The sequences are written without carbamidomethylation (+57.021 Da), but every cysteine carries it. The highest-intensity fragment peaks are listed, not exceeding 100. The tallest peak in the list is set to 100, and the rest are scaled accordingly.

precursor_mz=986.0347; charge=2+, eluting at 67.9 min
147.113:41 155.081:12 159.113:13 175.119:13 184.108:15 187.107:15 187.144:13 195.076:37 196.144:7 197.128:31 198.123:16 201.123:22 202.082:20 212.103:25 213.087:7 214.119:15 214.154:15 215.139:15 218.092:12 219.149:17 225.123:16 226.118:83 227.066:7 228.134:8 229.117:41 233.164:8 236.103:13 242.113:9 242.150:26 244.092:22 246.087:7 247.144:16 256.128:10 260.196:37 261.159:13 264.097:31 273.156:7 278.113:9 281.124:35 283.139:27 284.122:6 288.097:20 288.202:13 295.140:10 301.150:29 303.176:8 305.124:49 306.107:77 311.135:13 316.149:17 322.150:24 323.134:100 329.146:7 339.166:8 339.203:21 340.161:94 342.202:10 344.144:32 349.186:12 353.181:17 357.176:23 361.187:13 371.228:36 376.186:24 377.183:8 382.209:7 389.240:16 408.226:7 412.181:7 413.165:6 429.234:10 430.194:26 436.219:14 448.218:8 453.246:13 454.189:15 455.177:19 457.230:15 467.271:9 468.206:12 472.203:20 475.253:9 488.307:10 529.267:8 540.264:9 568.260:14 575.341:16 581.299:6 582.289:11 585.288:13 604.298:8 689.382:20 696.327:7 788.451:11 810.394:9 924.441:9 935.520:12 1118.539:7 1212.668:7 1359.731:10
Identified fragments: b3-17 (323.134), b3 (340.161), y1 (147.113), b2-17 (195.076), y2 (260.196), y3-18 (371.228), internal-VNS (301.150), internal-VNS-18 (283.139), internal-NSVE (430.194), b2 (212.103), b3-18 (322.150), internal-LQD (357.176), internal-PQL (339.203), y6 (689.382), internal-SVE (316.149), y3 (389.240), y5 (575.341), a2 (184.108), b4-17 (436.219), b4 (453.246), internal-FVN (361.187), y8 (935.520), y7 (788.451), internal-PQLQD (582.289), y4 (488.307), internal-VEI (342.202), internal-SVEI (429.234), internal-FVNS (448.218), b6 (696.327), b5 (581.299)
Putative peptide: NPQLQDLNIFVNSVEIK - 0.99
Modified residues: none
Formula: C88H143N23O28
Precursor error: +3.8 ppm
Share of listed intensity explained: 39%
Cleavages seen: 13 of 16
Observed mass: 1970.055 Da
Order not shown by the fragments: N1-P2, L7-I9

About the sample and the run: Proteins were digested with trypsin. Precursor fragmentation: HCD.